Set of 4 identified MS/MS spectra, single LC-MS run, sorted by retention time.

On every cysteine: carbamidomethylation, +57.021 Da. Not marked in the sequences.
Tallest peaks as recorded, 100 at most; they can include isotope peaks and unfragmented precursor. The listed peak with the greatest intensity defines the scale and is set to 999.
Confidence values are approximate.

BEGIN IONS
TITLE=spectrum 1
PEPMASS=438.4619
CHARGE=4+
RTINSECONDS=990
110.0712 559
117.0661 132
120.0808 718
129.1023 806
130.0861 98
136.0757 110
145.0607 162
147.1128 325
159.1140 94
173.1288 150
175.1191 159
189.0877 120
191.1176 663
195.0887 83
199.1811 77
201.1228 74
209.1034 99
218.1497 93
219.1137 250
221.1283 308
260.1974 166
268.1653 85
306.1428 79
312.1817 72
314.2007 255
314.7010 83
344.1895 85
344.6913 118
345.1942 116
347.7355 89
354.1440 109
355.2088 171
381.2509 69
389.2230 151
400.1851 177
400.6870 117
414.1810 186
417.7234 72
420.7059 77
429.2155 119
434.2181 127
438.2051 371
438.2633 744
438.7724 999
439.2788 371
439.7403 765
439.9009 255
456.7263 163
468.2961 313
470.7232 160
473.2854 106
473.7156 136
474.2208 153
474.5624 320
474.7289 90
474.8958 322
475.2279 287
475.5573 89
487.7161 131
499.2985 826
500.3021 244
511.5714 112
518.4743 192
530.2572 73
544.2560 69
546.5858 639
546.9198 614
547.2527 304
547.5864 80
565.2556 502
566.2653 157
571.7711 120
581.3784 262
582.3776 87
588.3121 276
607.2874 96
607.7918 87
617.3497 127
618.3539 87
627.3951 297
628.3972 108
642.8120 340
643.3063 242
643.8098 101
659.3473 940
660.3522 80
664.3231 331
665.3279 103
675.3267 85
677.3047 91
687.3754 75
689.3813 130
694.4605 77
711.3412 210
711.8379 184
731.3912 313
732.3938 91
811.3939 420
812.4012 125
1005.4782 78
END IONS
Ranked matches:
* ISEHAAHGHFVMCVR: 0.99
Calculated monoisotopic mass: 1749.8192 Da; Protein match: FAT atypical cadherin 1 (Fat1, A0A1L1SQU7)
Explained peaks: y1 (175.1191), y3 (434.2181), y4 (565.2556), y5 (664.3231), y6 (811.3939), y7++ (474.7289), y8 (1005.4782), y9++ (571.7711), y10++ (607.2874), y11++ (642.8120), y12++ (711.3412), y12+++ (474.5624), y14+++ (546.5858), b2 (201.1228), b9++ (470.7232), b10++ (544.2560), y3-NH3++ (209.1034), a2 (173.1288), int(SEH) (354.1440), H immonium (110.0712), F immonium (120.0808), y12+++ isotope (474.8958), y12+++ 2nd isotope (475.2279), y14+++ isotope (546.9198), y14+++ 2nd isotope (547.2527), y14+++ 3rd isotope (547.5864), y10++ isotope (607.7918), y5 isotope (665.3279), y12++ isotope (711.8379), y6 isotope (812.4012)

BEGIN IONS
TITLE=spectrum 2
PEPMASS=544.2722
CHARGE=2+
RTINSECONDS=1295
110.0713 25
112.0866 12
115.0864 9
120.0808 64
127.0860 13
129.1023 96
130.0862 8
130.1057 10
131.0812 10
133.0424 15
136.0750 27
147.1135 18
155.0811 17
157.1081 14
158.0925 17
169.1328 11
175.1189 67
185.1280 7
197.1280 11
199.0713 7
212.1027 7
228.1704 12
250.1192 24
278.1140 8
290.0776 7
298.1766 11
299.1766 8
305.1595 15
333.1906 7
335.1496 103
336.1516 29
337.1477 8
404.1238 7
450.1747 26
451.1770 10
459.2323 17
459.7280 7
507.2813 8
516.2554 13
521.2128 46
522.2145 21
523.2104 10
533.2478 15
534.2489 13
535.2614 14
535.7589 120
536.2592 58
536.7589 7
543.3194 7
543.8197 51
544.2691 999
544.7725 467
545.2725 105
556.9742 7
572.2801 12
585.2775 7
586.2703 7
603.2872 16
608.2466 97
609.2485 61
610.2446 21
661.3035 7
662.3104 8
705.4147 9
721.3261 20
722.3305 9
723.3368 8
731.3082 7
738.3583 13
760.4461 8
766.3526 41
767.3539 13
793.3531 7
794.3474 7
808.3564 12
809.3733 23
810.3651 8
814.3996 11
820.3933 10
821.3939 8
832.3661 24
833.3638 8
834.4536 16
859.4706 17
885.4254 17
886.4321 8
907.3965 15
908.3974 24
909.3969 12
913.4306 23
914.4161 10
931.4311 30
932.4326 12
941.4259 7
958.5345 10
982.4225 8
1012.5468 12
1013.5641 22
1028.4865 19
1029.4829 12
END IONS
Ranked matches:
* RVMESYFR: 0.99
Calculated monoisotopic mass: 1086.5280 Da; Protein match: Prolyl 3-hydroxylase 1 (P3h1, Q3V1T4)
Explained peaks: y1 (175.1189), y4 (572.2801), y6 (832.3661), y7 (931.4311), b4 (516.2554), b5 (603.2872), b6 (766.3526), b7 (913.4306), y1-H2O (157.1081), y1-NH3 (158.0925), y2-NH3 (305.1595), y7-NH3 (914.4161), b4-NH3++ (250.1192), b5-H2O (585.2775), b5-NH3 (586.2703), a6 (738.3583), a7 (885.4254), prec-H2O++ (535.2614), prec-NH3++ (535.7589), prec++ (544.2691), R-NH3 immonium (112.0866), F immonium (120.0808), Y immonium (136.0750), prec-NH3++ isotope (536.2592), prec-NH3++ 2nd isotope (536.7589), prec++ isotope (544.7725), prec++ 2nd isotope (545.2725), b6 isotope (767.3539), y6 isotope (833.3638), a7 isotope (886.4321), y7 isotope (932.4326)
Apparently also in the isolation window: VKEFCENLSADCR, charge 3, m/z 543.25; its peaks: b2 (228.1704), y2 (335.1496), y3 (450.1747), y4 (521.2128), y5 (608.2466), y6 (721.3261), b6 (793.3531), b7 (907.3965)

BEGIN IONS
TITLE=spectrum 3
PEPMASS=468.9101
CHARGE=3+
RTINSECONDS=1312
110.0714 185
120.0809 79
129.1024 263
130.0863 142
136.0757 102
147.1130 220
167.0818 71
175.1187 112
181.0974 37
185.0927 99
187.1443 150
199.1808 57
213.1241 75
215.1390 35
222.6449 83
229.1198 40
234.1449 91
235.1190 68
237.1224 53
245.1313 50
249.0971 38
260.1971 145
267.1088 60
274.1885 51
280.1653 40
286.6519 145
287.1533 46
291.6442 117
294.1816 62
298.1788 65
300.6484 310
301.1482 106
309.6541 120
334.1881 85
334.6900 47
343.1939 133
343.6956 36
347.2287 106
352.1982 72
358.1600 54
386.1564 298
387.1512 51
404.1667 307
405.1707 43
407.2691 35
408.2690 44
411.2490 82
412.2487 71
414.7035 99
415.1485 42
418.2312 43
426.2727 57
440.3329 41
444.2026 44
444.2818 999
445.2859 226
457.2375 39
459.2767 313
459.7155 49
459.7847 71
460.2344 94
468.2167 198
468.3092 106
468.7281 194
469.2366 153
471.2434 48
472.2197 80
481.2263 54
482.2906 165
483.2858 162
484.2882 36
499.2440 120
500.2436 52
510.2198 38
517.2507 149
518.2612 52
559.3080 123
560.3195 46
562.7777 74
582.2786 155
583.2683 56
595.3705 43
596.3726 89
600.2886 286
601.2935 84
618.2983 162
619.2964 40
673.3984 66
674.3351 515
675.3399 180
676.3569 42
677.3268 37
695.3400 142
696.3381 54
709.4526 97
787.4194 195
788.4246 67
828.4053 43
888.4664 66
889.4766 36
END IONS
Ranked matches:
* EHHITIDDPSLK: 0.99
Calculated monoisotopic mass: 1403.7045 Da; Protein match: Protein mono-ADP-ribosyltransferase PARP3 (Parp3, Q3ULW8)
Explained peaks: y1 (147.1130), y2 (260.1971), y3 (347.2287), y4 (444.2818), y4++ (222.6449), y5 (559.3080), y6 (674.3351), y7 (787.4194), y8 (888.4664), b2 (267.1088), b3 (404.1667), b4 (517.2507), b5 (618.2983), b5++ (309.6541), b8++ (481.2263), y1-H2O (129.1024), y1-NH3 (130.0863), y4-H2O (426.2727), b2-H2O (249.0971), b3-H2O (386.1564), b4-H2O (499.2440), b5-H2O (600.2886), b5-H2O++ (300.6484), b7-H2O (828.4053), b7-H2O++ (414.7035), b8-H2O++ (472.2197), int(PS-H2O) (167.0818), int(PS) (185.0927), int(IT-CO) (187.1443), int(IT) (215.1390), int(ID) (229.1198), int(PSL-H2O) (280.1653), int(PSL) (298.1788), int(HIT-H2O) (334.1881), int(HIT) (352.1982), int(DDPS) (415.1485), H immonium (110.0714), b5-H2O++ isotope (301.1482), b3 isotope (405.1707), y4 isotope (445.2859), b4-H2O isotope (500.2436), b5-H2O isotope (601.2935), b5 isotope (619.2964), y6 isotope (675.3399), y7 isotope (788.4246), y8 isotope (889.4766)

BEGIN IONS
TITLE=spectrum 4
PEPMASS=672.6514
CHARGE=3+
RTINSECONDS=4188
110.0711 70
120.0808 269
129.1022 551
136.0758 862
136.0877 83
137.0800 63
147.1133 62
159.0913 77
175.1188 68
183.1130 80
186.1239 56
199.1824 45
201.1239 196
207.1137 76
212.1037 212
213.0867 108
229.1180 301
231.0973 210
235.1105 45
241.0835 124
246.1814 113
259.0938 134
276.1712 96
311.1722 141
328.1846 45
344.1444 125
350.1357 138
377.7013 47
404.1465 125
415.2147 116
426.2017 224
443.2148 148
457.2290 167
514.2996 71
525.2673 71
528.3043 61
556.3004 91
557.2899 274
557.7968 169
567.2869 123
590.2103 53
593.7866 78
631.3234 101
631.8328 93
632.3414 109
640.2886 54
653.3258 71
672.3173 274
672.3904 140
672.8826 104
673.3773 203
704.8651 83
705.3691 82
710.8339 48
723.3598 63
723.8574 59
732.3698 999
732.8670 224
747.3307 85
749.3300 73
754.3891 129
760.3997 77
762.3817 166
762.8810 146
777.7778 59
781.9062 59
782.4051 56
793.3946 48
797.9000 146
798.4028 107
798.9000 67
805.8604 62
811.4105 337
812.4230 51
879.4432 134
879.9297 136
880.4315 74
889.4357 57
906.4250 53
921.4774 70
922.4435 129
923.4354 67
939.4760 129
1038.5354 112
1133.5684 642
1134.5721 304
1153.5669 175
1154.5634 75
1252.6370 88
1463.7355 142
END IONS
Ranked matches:
* EEYADFKPFEQAWEVK: 0.99
Calculated monoisotopic mass: 2014.9313 Da; Protein match: Reticulon-4 (Rtn4, Q99P72)
Explained peaks: y1 (147.1133), y2 (246.1814), y5 (632.3414), y6 (760.3997), y7 (889.4357), y9 (1133.5684), y9++ (567.2869), y11++ (704.8651), y12++ (762.3817), y13++ (797.9000), b2 (259.0938), y1-H2O (129.1022), b2-H2O (241.0835), b3-H2O (404.1465), b5-H2O (590.2103), a2 (231.0973), int(YAD) (350.1357), F immonium (120.0808), Y immonium (136.0758), W immonium (159.0913), Y immonium isotope (137.0800), y11++ isotope (705.3691), y12++ isotope (762.8810), y13++ isotope (798.4028), y13++ 2nd isotope (798.9000), y9 isotope (1134.5721)

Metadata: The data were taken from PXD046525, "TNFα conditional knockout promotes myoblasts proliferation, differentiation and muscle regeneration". Sample from Mus musculus. The study asks how loss of TNFα in muscle affects myoblast differentiation and which proteins in the TNFα pathway change. Primary myoblasts from floxed control and TNFα conditional knockout mice were differentiated for 2 days, and their nuclear and cytoplasmic proteins were profiled separately. Nuclear/cytoplasmic protein kit extraction, sonication, acetone precipitation, trypsin digestion, DTT/IAA; nanoLC (EASY-nLC 1200, 25 cm C18, 90 min gradient) on Orbitrap Exploris 480 with FAIMS (-45/-65 V), DDA top-25 HCD. Digestion of the proteins employed trypsin. For these measurements the instrument was Orbitrap Exploris 480 and fragmentation was done by HCD.